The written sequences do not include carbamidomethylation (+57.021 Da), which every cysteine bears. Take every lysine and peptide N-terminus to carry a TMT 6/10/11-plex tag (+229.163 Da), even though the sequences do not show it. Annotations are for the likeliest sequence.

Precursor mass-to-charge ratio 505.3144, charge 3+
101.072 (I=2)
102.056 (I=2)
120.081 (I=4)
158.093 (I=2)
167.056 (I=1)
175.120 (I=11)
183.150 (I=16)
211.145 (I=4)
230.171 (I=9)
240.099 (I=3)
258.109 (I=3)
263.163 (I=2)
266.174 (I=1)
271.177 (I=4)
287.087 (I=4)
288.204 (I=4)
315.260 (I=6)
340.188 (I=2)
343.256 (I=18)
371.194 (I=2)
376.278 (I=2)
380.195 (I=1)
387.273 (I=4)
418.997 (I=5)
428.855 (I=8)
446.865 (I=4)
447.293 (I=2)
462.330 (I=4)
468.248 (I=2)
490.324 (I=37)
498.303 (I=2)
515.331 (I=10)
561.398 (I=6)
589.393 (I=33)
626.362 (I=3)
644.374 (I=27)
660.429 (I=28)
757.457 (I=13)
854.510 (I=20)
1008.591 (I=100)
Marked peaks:
y1 +R 175.120
y2 +I 288.204
y3 +V 387.273
y4 +Q 515.331
y5 +E 644.374
y6 +I 757.457
y7 +P 854.510
b1 +I 343.256
b2 +F 490.324
b3 +V 589.393
b4 +A 660.429
y1-NH3 158.093
y2-NH3 271.177
y4-NH3 498.303
y5-H2O 626.362
a1 315.260
a2 462.330
a3 561.398
internal PI-CO 183.150
internal PI 211.145
internal EQ-H2O 240.099
internal EQ 258.109
internal PIE 340.188
internal IEQ 371.194
internal PIEQ 468.248
immonium Q 101.072
immonium E 102.056
immonium F 120.081
intact tag 230.171
Best match: IFVAPIEQVIR (prob. 99%)
Molecular formula: C69[13C]4H121N16[15N]O17 | Monoisotopic mass: 1512.9231 Da | Error: -1.1 ppm | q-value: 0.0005 | Protein match: Nitrogen regulatory protein PII (glnK, Q0KEV0) | Protein positions: 91-101 | Neutral mass: 1512.921 Da

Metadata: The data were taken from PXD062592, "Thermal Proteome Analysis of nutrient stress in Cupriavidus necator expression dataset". This one is from Cupriavidus necator H16. Sample details: strain: H16; material: cells. The proteins underwent trypsin digestion. Tandem mass spectra were obtained on Q Exactive. The peak lists were processed by MaxQuant, which moves fragments of known charge to their 1+ m/z.